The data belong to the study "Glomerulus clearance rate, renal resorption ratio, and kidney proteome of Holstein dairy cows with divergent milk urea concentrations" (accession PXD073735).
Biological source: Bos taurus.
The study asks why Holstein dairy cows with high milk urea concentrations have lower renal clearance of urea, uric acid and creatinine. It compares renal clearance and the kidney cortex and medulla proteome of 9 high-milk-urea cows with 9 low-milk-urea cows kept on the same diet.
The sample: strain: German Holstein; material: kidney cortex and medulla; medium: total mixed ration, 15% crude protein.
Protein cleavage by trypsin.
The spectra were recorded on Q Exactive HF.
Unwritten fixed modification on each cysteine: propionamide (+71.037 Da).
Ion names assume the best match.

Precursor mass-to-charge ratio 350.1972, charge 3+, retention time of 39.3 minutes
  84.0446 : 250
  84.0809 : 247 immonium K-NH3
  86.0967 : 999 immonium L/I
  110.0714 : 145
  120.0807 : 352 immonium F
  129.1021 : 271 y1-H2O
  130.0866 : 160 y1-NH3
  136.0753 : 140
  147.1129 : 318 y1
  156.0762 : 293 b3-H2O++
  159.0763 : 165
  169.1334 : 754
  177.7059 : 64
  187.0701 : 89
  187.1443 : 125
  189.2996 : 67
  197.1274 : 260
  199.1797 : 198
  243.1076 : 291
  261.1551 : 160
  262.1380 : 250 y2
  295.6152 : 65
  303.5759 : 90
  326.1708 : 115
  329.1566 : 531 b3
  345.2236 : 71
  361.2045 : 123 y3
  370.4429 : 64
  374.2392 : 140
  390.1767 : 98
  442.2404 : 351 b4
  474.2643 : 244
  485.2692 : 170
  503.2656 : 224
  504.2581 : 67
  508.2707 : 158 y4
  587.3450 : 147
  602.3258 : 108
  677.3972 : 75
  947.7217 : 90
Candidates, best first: {"RGDIVFVDK": 0.99}
PTMs: none | Molecular formula: C47H77N13O14 | Calculated mass: 1047.5713 Da | Share of listed intensity explained: 48% | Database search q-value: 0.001 | Protein: Serine palmitoyltransferase 1 (SPTLC1, Q3MHG1) | Protein's organism: Bos taurus